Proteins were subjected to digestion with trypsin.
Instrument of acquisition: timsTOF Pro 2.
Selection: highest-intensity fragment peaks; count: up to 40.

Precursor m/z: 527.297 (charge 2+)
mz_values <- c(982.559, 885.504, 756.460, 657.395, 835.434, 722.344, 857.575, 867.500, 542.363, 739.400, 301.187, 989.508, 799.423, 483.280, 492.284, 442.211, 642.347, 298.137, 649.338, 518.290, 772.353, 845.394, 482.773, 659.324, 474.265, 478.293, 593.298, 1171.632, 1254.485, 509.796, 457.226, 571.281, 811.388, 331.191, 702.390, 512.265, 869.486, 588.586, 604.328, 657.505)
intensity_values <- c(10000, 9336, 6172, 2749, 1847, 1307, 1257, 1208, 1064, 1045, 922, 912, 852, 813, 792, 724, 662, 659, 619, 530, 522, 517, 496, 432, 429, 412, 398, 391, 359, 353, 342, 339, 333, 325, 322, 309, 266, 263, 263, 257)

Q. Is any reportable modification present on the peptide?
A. No, none to report.

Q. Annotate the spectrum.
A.
| m/z | ion |
|---|---|
| 301.187 | y3 |
| 542.363 | y5 |
| 657.395 | y6 |
| 756.460 | y7 |
| 885.504 | y8 |
| 982.559 | y9 |
| 298.137 | b3 |
| 867.500 | y8-H2O |
| 482.773 | y9-H2O^2 |
| 518.290 | precursor-H2O^2 |
| 457.226 | int(EVDI) |

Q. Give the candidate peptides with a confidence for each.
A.
#1 APEVDIKGPK	almost certain, 99%